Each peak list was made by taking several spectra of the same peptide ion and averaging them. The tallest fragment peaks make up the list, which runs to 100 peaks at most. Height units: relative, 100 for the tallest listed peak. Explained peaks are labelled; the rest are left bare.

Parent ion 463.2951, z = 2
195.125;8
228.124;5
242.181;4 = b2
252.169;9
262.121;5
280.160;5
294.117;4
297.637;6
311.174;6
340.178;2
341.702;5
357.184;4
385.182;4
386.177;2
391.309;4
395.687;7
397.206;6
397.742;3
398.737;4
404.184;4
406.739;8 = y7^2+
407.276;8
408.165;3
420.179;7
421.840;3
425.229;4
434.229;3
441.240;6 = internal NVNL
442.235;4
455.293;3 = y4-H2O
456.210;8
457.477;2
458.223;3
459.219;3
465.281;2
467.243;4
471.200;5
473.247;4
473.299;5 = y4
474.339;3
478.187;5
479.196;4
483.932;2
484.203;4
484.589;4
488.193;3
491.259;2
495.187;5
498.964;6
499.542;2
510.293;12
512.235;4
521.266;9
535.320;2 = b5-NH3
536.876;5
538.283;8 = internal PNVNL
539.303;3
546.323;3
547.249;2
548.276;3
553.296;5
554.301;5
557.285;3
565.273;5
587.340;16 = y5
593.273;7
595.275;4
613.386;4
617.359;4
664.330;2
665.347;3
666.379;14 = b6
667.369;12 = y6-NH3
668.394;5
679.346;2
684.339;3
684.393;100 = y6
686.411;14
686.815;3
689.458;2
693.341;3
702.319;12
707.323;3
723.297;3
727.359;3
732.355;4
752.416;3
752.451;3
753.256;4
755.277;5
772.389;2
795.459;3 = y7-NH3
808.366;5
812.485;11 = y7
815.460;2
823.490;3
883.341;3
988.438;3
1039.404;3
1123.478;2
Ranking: {"IKPNVNLK": "firm"}
Calculated mass: 924.5757 Da
Matched intensity: 34%

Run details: The sample material stems from Zea mays. Fragmented by CID.